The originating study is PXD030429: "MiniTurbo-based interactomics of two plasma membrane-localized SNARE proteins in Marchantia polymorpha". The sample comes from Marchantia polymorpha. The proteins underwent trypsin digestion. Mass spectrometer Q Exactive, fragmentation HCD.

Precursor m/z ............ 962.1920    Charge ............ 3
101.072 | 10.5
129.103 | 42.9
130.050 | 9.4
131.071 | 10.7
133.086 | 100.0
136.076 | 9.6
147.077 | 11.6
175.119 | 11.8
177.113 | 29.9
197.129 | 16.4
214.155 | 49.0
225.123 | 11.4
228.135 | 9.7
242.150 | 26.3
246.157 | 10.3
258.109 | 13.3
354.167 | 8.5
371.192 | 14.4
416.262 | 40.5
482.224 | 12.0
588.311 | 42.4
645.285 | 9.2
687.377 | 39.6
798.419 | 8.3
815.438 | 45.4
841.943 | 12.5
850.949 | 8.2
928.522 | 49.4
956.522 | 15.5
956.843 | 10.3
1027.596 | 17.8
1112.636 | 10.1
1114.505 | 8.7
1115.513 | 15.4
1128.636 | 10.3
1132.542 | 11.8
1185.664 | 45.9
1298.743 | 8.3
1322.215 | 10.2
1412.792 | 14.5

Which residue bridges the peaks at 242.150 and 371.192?
The step is 129.042; glutamate (E) has residue mass 129.043 and matches it.

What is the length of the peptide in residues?
Number of residues: 26.

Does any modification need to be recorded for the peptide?
No reportable modification.

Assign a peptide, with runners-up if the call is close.
QIEQYNQEVKIVNIGTVLQVGDGIAR
Probability correct: 0.99

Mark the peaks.
175.119 = y1 | 246.157 = y2 | 416.262 = y4 | 588.311 = y6 | 687.377 = y7 | 815.438 = y8 | 928.522 = y9 | 1027.596 = y10 | 1128.636 = y11 | 1185.664 = y12 | 1298.743 = y13 | 1412.792 = y14 | 1322.215 = y24++ | 242.150 = b2 | 371.192 = b3 | 1132.542 = b9 | 798.419 = y8-NH3 | 225.123 = b2-NH3 | 354.167 = b3-NH3 | 482.224 = b4-NH3 | 645.285 = b5-NH3 | 1114.505 = b9-H2O | 1115.513 = b9-NH3 | 841.943 = b14-NH3++ | 101.072 = a1 | 214.155 = a2 | 956.522 = precursor-NH3+++ | 228.135 = NI internal | 258.109 = EQ internal | 136.076 = imm(Y)

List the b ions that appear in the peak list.
b2, b3 and b9.

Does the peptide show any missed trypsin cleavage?
After K10; 1 in total.

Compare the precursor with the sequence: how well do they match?
We calculate m/z 962.1891, so the error is +3.0 ppm.

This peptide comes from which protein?
ATP synthase subunit alpha, chloroplastic (atpA, P06283), residues 16 to 41.